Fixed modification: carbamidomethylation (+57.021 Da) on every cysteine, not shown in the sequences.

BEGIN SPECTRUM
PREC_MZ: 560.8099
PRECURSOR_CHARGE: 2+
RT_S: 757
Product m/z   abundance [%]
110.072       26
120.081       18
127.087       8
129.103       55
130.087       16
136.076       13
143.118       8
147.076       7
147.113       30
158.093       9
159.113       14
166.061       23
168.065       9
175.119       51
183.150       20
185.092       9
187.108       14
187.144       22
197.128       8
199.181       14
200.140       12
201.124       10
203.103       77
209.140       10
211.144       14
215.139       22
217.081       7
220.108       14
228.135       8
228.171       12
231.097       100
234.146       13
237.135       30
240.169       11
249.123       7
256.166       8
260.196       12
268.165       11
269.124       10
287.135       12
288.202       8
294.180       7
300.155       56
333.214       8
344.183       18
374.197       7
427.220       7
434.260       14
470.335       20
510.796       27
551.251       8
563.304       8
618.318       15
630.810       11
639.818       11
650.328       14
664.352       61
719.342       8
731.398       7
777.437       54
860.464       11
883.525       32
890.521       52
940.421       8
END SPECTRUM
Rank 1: TEIITETVSK - 99%
PTMs: none
Calculated monoisotopic mass: 1119.6023 Da
Error: +2.6 ppm
Backbone bonds with an ion: 8 of 9
Assigned peaks:
147.11: y1
234.15: y2
333.21: y3
434.26: y4
563.30: y5
664.35: y6
777.44: y7
890.52: y8
231.10: b2
344.18: b3
129.10: y1-H2O
130.09: y1-NH3
203.10: a2

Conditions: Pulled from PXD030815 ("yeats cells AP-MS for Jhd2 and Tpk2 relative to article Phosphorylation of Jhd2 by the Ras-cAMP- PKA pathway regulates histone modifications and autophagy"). Taxon: Saccharomyces cerevisiae. Sample conditions: material: affinity-purified protein complexes from cell lysate; medium: YPD rich medium; time: grown to OD600 1.0; extract: anti-FLAG or IgG bead affinity purification, on-bead trypsin digest. Digestion protease: trypsin. Acquisition details: instrument Q Exactive HF, fragmentation HCD.